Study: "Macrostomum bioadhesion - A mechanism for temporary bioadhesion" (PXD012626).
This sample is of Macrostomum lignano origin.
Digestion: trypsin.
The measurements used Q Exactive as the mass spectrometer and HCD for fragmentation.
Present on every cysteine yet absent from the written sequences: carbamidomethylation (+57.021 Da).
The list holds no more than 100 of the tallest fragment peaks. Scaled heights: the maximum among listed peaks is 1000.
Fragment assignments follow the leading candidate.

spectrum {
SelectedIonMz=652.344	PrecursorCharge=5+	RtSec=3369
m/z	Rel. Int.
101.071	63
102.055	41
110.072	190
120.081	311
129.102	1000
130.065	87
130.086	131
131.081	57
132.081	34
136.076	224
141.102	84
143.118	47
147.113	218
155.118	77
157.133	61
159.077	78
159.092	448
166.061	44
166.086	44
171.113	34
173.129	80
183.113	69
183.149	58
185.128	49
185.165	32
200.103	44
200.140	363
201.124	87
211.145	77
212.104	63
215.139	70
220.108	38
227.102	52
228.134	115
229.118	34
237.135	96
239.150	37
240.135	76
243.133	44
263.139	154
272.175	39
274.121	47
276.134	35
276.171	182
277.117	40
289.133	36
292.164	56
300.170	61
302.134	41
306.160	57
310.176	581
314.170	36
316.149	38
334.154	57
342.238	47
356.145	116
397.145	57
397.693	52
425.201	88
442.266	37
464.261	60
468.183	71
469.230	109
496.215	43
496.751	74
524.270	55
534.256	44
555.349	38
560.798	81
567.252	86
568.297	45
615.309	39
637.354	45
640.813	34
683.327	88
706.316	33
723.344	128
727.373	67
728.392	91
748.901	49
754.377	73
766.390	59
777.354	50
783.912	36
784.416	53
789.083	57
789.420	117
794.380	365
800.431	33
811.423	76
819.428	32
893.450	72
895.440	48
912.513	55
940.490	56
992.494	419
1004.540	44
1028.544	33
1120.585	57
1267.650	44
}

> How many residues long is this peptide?
It has 29 residues.

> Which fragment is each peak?
129.102 = y1-H2O; 310.176 = y2; 159.092 = immonium W; 992.494 = y8; 794.380 = b8; 200.140 = a2; 120.081 = immonium F; 136.076 = immonium Y; 147.113 = y1; 110.072 = immonium H; 276.171 = int FK; 130.086 = y1-NH3; 723.344 = b7; 789.420 = y20^3 iso1; 356.145 = int PEE; 228.134 = b2; 469.230 = int PEEL; 237.135 = int VH; 425.201 = y3; 683.327 = int PEELVD; 560.798 = y9^2; 159.077 = int AS; 496.751 = y8^2; 754.377 = b15^2; 893.450 = b9; 215.139 = int EI-CO; 727.373 = y11^2; 101.071 = immonium Q; 300.170 = int LW; 157.133 = int IA-CO; 464.261 = b4; 766.390 = y6; 334.154 = int WF; 789.083 = y20^3; 1120.585 = y9; 397.145 = int HGSD; 131.081 = int AS-CO; 306.160 = int WF-CO; 292.164 = y2-H2O; 940.490 = y15^2; 524.270 = y4; 784.416 = y12^2 iso1; 227.102 = int PE; 397.693 = b8^2; 777.354 = b8-NH3; 185.128 = int IA; 895.440 = y7; 143.118 = int AV-CO; 637.354 = y5; 568.297 = int PEELV; 243.133 = int EI; 1004.540 = y16^2; 200.103 = int AQ; 1267.650 = y10; 102.055 = immonium E; 272.175 = int LW-CO; 442.266 = int KEIA; 314.170 = int EIA; 783.912 = y12^2; 171.113 = int AV; 706.316 = b7-NH3; 819.428 = y13^2

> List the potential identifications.
NIVHGSDAVASAQKEIALWFKPEELVDYK [very high]

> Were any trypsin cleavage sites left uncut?
n = 1; after K14.

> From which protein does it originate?
Nucleoside diphosphate kinase (BOX15_Mlig008873g3, A0A267FLE0), residues 120 to 148; it is shared, with other genes numbering 1.